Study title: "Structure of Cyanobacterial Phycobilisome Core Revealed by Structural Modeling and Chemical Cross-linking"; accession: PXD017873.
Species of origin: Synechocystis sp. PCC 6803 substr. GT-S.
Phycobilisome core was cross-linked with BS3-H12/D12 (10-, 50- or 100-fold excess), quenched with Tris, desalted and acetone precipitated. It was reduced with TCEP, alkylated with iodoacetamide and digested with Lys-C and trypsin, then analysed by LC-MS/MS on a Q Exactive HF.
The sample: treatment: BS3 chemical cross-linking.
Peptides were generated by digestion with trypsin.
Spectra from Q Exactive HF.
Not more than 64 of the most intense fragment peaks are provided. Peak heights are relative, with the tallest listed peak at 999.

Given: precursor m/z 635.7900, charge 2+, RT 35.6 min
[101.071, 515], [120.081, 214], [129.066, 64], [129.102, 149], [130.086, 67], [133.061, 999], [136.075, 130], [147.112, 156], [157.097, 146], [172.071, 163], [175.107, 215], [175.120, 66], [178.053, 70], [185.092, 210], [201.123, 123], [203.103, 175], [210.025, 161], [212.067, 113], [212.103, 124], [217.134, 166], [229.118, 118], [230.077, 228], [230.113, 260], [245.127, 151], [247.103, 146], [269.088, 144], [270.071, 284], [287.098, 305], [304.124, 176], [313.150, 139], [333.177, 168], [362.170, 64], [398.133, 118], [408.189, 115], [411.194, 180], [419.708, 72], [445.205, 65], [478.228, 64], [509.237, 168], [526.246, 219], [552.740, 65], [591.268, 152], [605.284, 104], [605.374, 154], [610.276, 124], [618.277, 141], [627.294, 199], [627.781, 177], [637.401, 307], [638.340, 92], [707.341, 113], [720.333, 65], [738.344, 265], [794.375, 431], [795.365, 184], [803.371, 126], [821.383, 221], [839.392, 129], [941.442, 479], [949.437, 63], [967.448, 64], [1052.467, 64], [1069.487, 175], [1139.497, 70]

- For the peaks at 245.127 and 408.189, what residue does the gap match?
  Taking the difference yields 163.062, in agreement with tyrosine (Y), residue mass 163.063.

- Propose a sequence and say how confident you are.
  FPYTTQTQGNN (confidence 99%)

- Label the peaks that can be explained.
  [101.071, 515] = immonium Q, [120.081, 214] = immonium F, [129.066, 64] = ?, [129.102, 149] = ?, [130.086, 67] = ?, [133.061, 999] = y1, [136.075, 130] = immonium Y, [147.112, 156] = ?, [157.097, 146] = ?, [172.071, 163] = ?, [175.107, 215] = ?, [175.120, 66] = ?, [178.053, 70] = ?, [185.092, 210] = ?, [201.123, 123] = ?, [203.103, 175] = ?, [210.025, 161] = ?, [212.067, 113] = ?, [212.103, 124] = ?, [217.134, 166] = a2, [229.118, 118] = ?, [230.077, 228] = y2-17, [230.113, 260] = ?, [245.127, 151] = b2, [247.103, 146] = y2, [269.088, 144] = ?, [270.071, 284] = ?, [287.098, 305] = y3-17, [304.124, 176] = y3, [313.150, 139] = ?, [333.177, 168] = ?, [362.170, 64] = internal PYT, [398.133, 118] = ?, [408.189, 115] = b3, [411.194, 180] = ?, [419.708, 72] = ?, [445.205, 65] = ?, [478.228, 64] = ?, [509.237, 168] = b4, [526.246, 219] = ?, [552.740, 65] = ?, [591.268, 152] = ?, [605.284, 104] = ?, [605.374, 154] = ?, [610.276, 124] = ?, [618.277, 141] = ?, [627.294, 199] = ?, [627.781, 177] = ?, [637.401, 307] = ?, [638.340, 92] = ?, [707.341, 113] = ?, [720.333, 65] = b6-18, [738.344, 265] = b6, [794.375, 431] = ?, [795.365, 184] = ?, [803.371, 126] = ?, [821.383, 221] = b7-18, [839.392, 129] = b7, [941.442, 479] = ?, [949.437, 63] = b8-18, [967.448, 64] = b8, [1052.467, 64] = ?, [1069.487, 175] = ?, [1139.497, 70] = ?